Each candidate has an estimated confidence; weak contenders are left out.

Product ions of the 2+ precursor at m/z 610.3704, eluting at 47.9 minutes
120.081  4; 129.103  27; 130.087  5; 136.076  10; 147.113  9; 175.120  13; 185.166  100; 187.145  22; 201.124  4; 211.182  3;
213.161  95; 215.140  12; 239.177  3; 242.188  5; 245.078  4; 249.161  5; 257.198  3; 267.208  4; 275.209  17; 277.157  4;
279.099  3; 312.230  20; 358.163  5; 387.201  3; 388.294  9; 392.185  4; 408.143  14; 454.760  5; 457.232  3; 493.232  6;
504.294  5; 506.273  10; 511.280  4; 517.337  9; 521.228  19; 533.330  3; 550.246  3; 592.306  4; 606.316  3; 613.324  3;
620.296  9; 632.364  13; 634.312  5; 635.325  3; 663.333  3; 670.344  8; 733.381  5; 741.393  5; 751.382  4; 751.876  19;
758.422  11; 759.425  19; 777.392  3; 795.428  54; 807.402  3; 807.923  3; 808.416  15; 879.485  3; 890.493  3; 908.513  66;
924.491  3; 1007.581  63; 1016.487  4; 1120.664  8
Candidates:
* VLVLYDELKK | 50%
* VLVLYDEIKK | 50%
Mass alone cannot separate the I and L versions.
Observed mass: 1218.726 Da
Fragment ions, taking the likeliest candidate: y1 147.113; y2 275.209; y3 388.294; y4 517.337; y5 632.364; y6 795.428; y7 908.513; y7^2+ 454.760; y8 1007.581; y8^2+ 504.294; y9 1120.664; b2 213.161; b3 312.230; y1-H2O 129.103; y1-NH3 130.087; y2-H2O 257.198; a2 185.166; internal LK 242.188; internal DE 245.078; internal LY-CO 249.161; internal LY 277.157; internal YD 279.099; internal DEL 358.163; internal LYD 392.185; internal YDE 408.143; internal LYDE 521.228; Y immonium 136.076

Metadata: Taxonomy: Zalophus californianus. Sample conditions: material: cerebrospinal fluid; setting: stranded animals in rehabilitation, collected post-mortem. Peptides were generated by digestion with trypsin. MS instrument: Orbitrap Fusion Lumos.